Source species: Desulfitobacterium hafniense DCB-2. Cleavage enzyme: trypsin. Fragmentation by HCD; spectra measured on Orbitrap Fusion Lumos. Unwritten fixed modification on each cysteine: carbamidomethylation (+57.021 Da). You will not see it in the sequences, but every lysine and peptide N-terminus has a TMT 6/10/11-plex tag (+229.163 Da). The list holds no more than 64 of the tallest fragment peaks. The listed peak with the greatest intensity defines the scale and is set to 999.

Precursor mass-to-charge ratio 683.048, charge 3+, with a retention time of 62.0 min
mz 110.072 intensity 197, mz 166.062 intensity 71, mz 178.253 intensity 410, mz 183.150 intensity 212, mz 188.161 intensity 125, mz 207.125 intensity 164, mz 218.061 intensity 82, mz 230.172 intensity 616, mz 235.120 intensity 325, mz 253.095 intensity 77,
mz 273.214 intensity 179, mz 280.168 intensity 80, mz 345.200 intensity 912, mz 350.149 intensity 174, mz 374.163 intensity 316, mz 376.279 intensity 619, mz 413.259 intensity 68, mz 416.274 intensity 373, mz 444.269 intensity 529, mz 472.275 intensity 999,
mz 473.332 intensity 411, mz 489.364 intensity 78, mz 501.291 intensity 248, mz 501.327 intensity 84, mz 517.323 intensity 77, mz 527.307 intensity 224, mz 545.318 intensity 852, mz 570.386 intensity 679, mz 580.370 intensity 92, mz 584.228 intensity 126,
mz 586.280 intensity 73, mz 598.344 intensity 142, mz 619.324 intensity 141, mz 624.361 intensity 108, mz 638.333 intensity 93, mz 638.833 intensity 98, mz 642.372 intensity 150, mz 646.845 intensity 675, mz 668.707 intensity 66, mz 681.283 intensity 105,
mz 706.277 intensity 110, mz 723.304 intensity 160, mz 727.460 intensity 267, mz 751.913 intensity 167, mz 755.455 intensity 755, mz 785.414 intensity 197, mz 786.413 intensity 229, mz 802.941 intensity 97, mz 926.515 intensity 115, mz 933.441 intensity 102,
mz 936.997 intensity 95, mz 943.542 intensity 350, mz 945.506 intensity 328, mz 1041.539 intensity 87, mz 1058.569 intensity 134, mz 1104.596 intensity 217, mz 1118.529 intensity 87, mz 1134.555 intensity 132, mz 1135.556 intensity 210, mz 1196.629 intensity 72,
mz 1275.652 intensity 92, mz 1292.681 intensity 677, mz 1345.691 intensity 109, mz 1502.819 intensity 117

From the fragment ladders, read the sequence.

The neutral mass of the precursor (m/z 683.048, 3+) is 2046.122 Da.

y ions: C-terminus first, starting mass water plus a proton (19.018):
y1 376.279: +357.261 = K(+229.16)
y2 473.332: +97.053 = P
y3 570.386: +97.054 = P
y? 943.542: +373.156 = a gap that this step does not resolve
y? 1058.569: +115.027 = tentatively D
y? 1292.681: +234.112 = maybe A + Y, or F + S, or H + P; order not shown
y? 1502.819: +210.138 = maybe L/I + P; order not shown
Last y -> MH+ (whole peptide): 544.31 = a gap that this step does not resolve

We read the b series from the N-terminus, starting from a proton (1.007):
b1 345.200: +344.193 = D with the terminal +229.16
b2 444.269: +99.069 = V
b3 545.318: +101.049 = T
b4 642.372: +97.054 = P
b5 755.455: +113.083 = L/I
b? 1104.596: +349.141 = maybe W + Y; order not shown

Sequence with mass gaps: DVTPL(234.112 Da)(115.027 Da)(373.156 Da)PPK. Each L may be isoleucine.

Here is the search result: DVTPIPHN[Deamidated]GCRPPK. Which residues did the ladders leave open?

PH accounts for the 234.112 gap (calc. 234.112).
N[Deamidated] accounts for the 115.027 gap (calc. 115.027).
GC[Carbamidomethyl]R accounts for the 373.156 gap (calc. 373.153).
Calculated mass 2046.109 Da; observed 2046.122 Da.

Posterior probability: 99%
Fragment annotation:
376.279 y1
473.332 y2
570.386 y3
943.542 y6
472.275 y6^2
1058.569 y7
1292.681 y9
646.845 y9^2
1502.819 y11
751.913 y11^2
345.200 b1
444.269 b2
545.318 b3
642.372 b4
755.455 b5
1104.596 b8
926.515 y6-NH3
1041.539 y7-NH3
1275.652 y9-NH3
638.333 y9-NH3^2
527.307 b3-H2O
624.361 b4-H2O
416.274 a2
517.323 a3
727.460 a5
207.125 int PH-CO
218.061 int GC
235.120 int PH
253.095 int HN[Deamidated]
350.149 int PHN[Deamidated]
374.163 int GCR
723.304 int PHN[Deamidated]GCR
110.072 H immonium
230.172 whole tag
638.833 y9-NH3^2 M+1